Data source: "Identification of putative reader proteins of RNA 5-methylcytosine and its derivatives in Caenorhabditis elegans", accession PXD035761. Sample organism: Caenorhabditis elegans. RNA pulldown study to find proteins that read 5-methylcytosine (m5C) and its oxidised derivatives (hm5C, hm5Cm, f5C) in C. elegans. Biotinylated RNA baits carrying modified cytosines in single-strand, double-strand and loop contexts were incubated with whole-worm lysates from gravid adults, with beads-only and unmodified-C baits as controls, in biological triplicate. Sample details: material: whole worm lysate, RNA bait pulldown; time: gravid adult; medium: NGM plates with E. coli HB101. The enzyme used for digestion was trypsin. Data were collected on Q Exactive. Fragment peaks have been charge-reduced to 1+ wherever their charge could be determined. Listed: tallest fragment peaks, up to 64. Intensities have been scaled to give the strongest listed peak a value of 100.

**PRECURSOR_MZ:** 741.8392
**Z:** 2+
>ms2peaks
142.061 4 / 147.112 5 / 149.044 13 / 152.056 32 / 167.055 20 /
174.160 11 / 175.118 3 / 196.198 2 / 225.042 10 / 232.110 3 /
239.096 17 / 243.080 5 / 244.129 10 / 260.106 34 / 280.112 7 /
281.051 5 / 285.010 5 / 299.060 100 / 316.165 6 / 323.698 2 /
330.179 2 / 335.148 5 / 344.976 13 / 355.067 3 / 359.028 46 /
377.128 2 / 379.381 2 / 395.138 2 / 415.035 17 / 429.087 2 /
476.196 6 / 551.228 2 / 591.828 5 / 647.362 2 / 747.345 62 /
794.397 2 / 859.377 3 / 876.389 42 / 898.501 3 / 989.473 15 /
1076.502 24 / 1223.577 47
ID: VC[Carbamidomethyl]FSIEPVSEC[Carbamidomethyl]R
Conf.: confident
Chemical formula: C62H99N17O21S2
Calculated monoisotopic mass: 1481.6643 Da
Error: -0.3 ppm
Bonds covered: 8 of 11
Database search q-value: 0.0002
Observed mass: 1481.664 Da
Matched peaks:
y1: 175.118
a2: 232.110
b2: 260.106
y2: 335.148
int(C[Carbamidomethyl]FS-H2O): 377.128
int(C[Carbamidomethyl]FS): 395.138
b4-H2O: 476.196
y4: 551.228
y6: 747.345
y7: 876.389
y8: 989.473
y9: 1076.502
y10: 1223.577